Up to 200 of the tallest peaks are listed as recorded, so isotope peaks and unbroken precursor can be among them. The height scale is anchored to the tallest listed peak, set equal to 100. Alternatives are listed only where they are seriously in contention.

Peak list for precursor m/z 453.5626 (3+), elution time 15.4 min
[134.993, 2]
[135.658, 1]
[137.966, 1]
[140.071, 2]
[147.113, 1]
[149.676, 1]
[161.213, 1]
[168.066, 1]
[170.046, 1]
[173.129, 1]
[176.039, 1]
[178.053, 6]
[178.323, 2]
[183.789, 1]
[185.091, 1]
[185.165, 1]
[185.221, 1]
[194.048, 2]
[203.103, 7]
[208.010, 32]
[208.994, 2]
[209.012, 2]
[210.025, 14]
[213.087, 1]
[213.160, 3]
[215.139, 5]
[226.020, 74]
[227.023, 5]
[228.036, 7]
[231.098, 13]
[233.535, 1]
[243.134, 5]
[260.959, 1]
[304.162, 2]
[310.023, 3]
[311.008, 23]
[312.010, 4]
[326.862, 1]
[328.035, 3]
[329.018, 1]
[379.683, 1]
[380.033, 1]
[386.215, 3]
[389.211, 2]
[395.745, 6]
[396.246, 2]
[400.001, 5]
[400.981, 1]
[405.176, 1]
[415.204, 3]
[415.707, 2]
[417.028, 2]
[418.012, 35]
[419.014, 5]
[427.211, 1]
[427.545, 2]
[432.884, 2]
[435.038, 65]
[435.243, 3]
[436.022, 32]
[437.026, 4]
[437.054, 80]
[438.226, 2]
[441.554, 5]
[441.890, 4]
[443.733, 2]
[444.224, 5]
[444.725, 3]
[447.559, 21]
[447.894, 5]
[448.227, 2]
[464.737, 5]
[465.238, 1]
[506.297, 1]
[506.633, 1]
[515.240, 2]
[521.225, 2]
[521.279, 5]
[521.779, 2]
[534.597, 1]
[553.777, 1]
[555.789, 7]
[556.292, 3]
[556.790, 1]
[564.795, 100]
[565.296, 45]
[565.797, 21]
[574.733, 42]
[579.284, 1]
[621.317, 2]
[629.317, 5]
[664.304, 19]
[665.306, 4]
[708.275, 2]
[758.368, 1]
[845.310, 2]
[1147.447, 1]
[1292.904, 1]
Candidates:
- TESIVAGSVC[Carbamidomethyl]AHK (0.99)
Elemental formula: C56H95N17O20S
Matched intensity: 31%
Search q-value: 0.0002
Precursor neutral mass: 1357.666 Da
Order not fixed by the main ion series: G7-V9, C10-H12
Assignments: 147.113 -> y1; 203.103 -> a2; 213.087 -> b2-H2O; 231.098 -> b2; 379.683 -> y7^2; 415.204 -> y8^2; 415.707 -> y8^2 iso1; 447.559 -> precursor-H2O^3; 447.894 -> precursor-H2O^3 iso1; 448.227 -> precursor-H2O^3 iso2; 464.737 -> y9^2; 465.238 -> y9^2 iso1; 515.240 -> y4; 521.279 -> y10^2; 521.779 -> y10^2 iso1; 555.789 -> y11-H2O^2; 556.292 -> y11-H2O^2 iso1; 556.790 -> y11-H2O^2 iso2; 564.795 -> y11^2; 565.296 -> y11^2 iso1; 565.797 -> y11^2 iso2; 629.317 -> y12^2; 758.368 -> y7

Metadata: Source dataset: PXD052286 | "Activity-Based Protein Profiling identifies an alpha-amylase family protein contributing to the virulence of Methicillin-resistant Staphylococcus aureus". Source species: Staphylococcus aureus. Experimental condition: strain: USA300 JE2; material: cells; medium: tryptic soy agar with 100 mM MgCl2; time: 24 h growth; extract: streptavidin enrichment of probe-labelled proteins. The peptides come from proteins digested with trypsin. These are CID spectra acquired on LTQ Orbitrap.